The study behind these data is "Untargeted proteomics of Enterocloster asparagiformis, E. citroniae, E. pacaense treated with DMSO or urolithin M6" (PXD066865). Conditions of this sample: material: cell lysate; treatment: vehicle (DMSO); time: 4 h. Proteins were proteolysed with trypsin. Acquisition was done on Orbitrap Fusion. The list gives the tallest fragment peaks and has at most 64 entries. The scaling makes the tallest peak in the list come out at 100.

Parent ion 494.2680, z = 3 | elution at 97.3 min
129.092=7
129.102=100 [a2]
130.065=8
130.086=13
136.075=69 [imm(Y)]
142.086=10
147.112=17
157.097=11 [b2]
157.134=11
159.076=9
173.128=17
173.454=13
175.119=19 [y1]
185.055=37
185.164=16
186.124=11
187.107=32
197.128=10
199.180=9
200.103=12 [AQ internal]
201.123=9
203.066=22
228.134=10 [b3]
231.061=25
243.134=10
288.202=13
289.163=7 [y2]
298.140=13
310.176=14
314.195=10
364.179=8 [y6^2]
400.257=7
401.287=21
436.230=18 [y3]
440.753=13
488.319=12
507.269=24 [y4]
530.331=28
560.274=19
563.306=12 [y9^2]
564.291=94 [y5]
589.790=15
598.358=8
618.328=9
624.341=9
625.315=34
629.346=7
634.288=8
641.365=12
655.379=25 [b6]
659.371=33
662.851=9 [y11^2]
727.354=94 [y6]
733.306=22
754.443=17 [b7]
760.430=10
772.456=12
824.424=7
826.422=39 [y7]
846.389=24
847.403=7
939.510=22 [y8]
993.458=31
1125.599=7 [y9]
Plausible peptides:
#1 GVAQK(cm)IVYGAFNR 0.75
Measured neutral mass: 1479.782 Da